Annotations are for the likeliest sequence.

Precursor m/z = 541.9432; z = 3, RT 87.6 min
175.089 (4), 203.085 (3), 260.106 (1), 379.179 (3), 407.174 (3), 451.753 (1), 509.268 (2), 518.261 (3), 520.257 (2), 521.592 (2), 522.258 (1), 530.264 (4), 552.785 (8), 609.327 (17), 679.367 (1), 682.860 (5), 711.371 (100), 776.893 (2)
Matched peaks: y7(2+) = 451.753; y8(2+) +D = 509.268; y9(2+) +S = 552.785; y10(2+) +L = 609.327; y11(2+) +F = 682.860; y12(2+) +G = 711.371; y13(2+) +M = 776.893; y13(3+) = 518.261; b2 +AM = 203.085; b3 +G = 260.106; b4 +F = 407.174; b5 +L = 520.257; a2 = 175.089; a4 = 379.179
Leading candidate: AMGFLSDIDRLTER
Assignment confidence: near certain
Modified residues: none | Precursor mass error: -0.5 ppm | Share of listed intensity explained: 95% | Backbone bonds with an ion: 7 of 13 | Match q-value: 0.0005 | Measured neutral mass: 1622.808 Da | Order not fixed by the main ion series: I8-R14

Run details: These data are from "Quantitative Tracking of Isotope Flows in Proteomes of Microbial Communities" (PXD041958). Conditions of this sample: organism: acid mine drainage microbial community; material: biofilm; time: time point 0; setting: laboratory bioreactor, 40 °C, aerobic. The protease used was trypsin. Acquisition details: instrument LTQ Orbitrap Velos, fragmentation CID.